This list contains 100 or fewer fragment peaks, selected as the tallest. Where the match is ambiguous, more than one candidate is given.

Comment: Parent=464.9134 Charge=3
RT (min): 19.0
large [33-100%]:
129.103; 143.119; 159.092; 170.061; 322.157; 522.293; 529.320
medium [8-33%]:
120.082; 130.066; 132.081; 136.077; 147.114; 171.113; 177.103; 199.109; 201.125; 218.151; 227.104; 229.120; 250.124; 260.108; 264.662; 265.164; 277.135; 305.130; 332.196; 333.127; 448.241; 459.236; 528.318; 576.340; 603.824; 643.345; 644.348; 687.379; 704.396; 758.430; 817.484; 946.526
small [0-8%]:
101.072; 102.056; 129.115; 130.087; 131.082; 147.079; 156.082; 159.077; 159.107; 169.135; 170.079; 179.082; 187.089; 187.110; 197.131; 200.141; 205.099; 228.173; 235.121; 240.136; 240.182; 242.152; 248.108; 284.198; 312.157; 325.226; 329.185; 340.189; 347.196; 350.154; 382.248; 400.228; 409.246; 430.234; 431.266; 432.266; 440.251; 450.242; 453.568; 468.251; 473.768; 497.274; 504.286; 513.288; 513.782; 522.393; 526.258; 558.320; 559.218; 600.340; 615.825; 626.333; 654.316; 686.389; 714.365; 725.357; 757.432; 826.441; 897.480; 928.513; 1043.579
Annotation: [(147.114, "y1 +K"), (218.151, "y2 +A"), (347.196, "y3 +E"), (448.241, "y4 +T"), (576.340, "y5 +K"), (704.396, "y6 +Q"), (817.484, "y7 +I"), (409.246, "y7²⁺"), (946.526, "y8 +E"), (473.768, "y8²⁺"), (1043.579, "y9 +P"), (522.293, "y9²⁺"), (603.824, "y10²⁺ +Y"), (350.154, "b2 +WY"), (129.103, "y1-H2O"), (130.087, "y1-NH3"), (200.141, "y2-H2O"), (201.125, "y2-NH3"), (329.185, "y3-H2O"), (430.234, "y4-H2O"), (558.320, "y5-H2O"), (686.389, "y6-H2O"), (687.379, "y6-NH3"), (928.513, "y8-H2O"), (513.288, "y9-H2O²⁺"), (513.782, "y9-NH3²⁺"), (322.157, "a2"), (459.236, "prec-NH3³⁺"), (340.189, "internal-PEI"), (468.251, "internal-PEIQ"), (101.072, "Imm-Q"), (102.056, "Imm-E"), (136.077, "Imm-Y"), (159.092, "Imm-W")]
Possible sequences:
  WYPEIQKTEAK (prob. 99%)
PTMs: none | Calculated mass: 1391.7085 Da | Mass error: +7.1 ppm | Share of listed intensity explained: 44% | Backbone bonds with an ion: 10 of 10 | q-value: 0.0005 | Precursor neutral mass: 1391.718 Da | Termini: one end was not made by the enzyme | Order not fixed by the main ion series: none

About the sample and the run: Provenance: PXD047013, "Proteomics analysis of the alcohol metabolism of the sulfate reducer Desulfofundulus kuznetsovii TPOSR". Biological source: Desulfofundulus sp. TPOSR. Conditions of this sample: strain: TPOSR (DSM 110707); genome: GCF_011393055.1; material: cells; treatment: methanol (20 mM) as electron donor; time: mid-exponential phase. Proteins were cut into peptides with trypsin. Precursors were fragmented using HCD; instrument: Orbitrap Exploris 480.